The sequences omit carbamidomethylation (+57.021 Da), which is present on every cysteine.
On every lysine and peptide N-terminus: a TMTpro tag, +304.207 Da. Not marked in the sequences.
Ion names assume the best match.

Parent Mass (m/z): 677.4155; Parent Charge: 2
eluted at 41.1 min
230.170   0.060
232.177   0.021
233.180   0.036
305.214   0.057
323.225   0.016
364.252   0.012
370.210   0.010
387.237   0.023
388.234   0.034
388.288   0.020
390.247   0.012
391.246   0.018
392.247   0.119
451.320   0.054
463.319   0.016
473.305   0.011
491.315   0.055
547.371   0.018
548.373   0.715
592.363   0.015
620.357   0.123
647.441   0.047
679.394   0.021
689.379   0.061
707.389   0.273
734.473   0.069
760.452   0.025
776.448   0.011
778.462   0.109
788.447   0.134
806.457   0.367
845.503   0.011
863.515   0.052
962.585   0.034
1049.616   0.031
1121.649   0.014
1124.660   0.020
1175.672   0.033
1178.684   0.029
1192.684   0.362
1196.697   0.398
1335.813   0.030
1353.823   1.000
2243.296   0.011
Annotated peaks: {"y1+ +K": 451.320, "y2+ +P": 548.373, "y3+ +V": 647.441, "y4+ +S": 734.473, "y5+ +E": 863.515, "y6+ +V": 962.585, "b1+ +S": 392.247, "b2+ +V": 491.315, "b3+ +E": 620.357, "b4+ +S": 707.389, "b5+ +V": 806.457, "y5-H2O+": 845.503, "b2-H2O+": 473.305, "b4-H2O+": 689.379, "b5-H2O+": 788.447, "a1+": 364.252, "a2+": 463.319, "a3+": 592.363, "a4+": 679.394, "a5+": 778.462, "parent+": 1353.823, "cleaved tag": 305.214}
Assignment: SVESVPK
Conf.: 99%
Alternatives: nothing close
Modifications: only the fixed ones
Molecular formula: C48[13C]14H106N10[15N]4O18
Monoisotopic mass: 1352.8161 Da
Mass error: +0.3 ppm
Matched intensity: 73%
Cleavages seen: 6 of 6

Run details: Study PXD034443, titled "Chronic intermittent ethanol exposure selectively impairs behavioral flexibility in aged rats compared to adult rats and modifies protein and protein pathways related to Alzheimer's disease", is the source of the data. Taxon: Rattus norvegicus. Peptides were generated by digestion with trypsin. Measured on Q Exactive HF.